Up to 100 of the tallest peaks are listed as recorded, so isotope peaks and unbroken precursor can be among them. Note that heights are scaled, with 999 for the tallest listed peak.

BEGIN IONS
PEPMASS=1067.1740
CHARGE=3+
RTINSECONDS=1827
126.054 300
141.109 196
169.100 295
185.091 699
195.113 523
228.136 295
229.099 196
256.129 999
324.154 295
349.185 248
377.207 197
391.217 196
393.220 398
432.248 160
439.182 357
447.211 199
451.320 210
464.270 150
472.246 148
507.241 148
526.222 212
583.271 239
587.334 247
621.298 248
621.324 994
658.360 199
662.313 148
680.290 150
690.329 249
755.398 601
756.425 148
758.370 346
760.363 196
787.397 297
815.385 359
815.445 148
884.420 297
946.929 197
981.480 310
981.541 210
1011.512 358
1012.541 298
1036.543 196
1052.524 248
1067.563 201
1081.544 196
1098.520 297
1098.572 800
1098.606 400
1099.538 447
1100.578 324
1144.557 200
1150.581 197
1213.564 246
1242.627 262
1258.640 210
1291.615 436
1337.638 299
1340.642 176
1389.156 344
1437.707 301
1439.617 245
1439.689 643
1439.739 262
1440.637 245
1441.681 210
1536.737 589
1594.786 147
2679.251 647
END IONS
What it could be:
  (ac)-AAAAPPPPPTPAPEPAMGPPEDSPVGHPMFAR | high
Modifications: acetylation on the N-terminus
Precursor mass error: -8.3 ppm
Cleavages seen: 14 of 31
Stretches of unproven order: A1-A2, A4-P6, P8-E14, P15-G18, P20-E21, P24-V25, P28-M29, F30-R32
Peak annotations:
mz,ion
393.220,y3
621.324,y5
758.370,y6
815.385,y7
1011.512,y9
1098.572,y10
1213.564,y11
1439.689,y13
1536.737,y14
946.929,y18++
1291.615,y25++
2679.251,y26
185.091,b2
256.129,b3
507.241,y4-NH3
1081.544,y10-NH3
760.363,y14-NH3++
228.136,a3
195.113,int. PP
229.099,int. PM
324.154,int. PEP
439.182,int. PPED

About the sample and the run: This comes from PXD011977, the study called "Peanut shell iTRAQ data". Biological source: Arachis hypogaea. Proteolysis: trypsin. Measured on TripleTOF 5600.